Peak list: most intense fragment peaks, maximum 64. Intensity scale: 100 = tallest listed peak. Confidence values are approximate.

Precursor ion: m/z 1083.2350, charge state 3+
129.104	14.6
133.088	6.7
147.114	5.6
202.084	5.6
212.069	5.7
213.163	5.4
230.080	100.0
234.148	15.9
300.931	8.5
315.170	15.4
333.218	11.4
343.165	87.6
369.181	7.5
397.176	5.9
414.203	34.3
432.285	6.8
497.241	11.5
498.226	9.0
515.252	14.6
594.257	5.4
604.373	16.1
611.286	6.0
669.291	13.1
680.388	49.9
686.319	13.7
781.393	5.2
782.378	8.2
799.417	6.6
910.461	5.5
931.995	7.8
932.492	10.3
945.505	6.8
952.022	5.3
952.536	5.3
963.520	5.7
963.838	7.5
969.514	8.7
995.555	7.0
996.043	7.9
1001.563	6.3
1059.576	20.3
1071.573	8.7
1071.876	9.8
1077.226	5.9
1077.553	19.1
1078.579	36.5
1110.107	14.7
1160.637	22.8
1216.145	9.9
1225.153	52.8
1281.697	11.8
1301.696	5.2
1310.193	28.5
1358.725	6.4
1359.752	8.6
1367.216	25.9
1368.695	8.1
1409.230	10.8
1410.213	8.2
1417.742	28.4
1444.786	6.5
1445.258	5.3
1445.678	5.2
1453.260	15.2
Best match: DNLATNGIETTGASHILEGFKPVYDATVVSK
Conf.: 99%
Modified residues: none; Elemental formula: C143H227N37O49; Monoisotopic mass: 3246.6408 Da; Cleavages seen: 18 of 30; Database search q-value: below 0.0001; Residues the ladder does not order: D1-N2, G12-A13, H15-K21, P22-D25, A26-T27
Explained peaks:
y1-H2O+: 129.104
y1+: 147.114
a2+: 202.084
b2-H2O+: 212.069
b2+: 230.080
y2+: 234.148
a3+: 315.170
y3+: 333.218
b3+: 343.165
b4-NH3+: 397.176
b4+: 414.203
y4+: 432.285
b5-H2O+: 497.241
b5-NH3+: 498.226
b5+: 515.252
y6+: 604.373
b6-H2O+: 611.286
b7-NH3+: 669.291
b7+: 686.319
b8-H2O+: 781.393
b8-NH3+: 782.378
b8+: 799.417
b18-H2O++: 910.461
y17++: 952.022
y9-H2O+: 963.520
y18++: 995.555
y20++: 1059.576
p-H2O+++: 1077.226
p-NH3+++: 1077.553
y10+: 1078.579
y21++: 1110.107
y22++: 1160.637
y23-H2O++: 1216.145
y23++: 1225.153
y24++: 1281.697
y25-NH3++: 1301.696
y25++: 1310.193
y26-NH3++: 1358.725
y26++: 1367.216
y27-NH3++: 1409.230
y27++: 1417.742
y28++: 1453.260

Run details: Five meat-spoiling bacteria (Brochothrix thermosphacta and four lactic acid bacteria of the genera Carnobacterium and Leuconostoc) were grown in a meat simulation medium under constant aeration with air, 100% N2, 30% CO2/70% O2 or 30% CO2/70% N2. The study asks how oxygen and carbon dioxide reshape each species' proteome, using label-free quantitative proteomics of exponential-phase cells from triplicate cultures. Recorded for this sample: material: bacterial cells; medium: meat simulation medium; time: exponential growth phase. Cleavage enzyme: trypsin. Fragmentation: HCD; instrument: Q Exactive HF-X.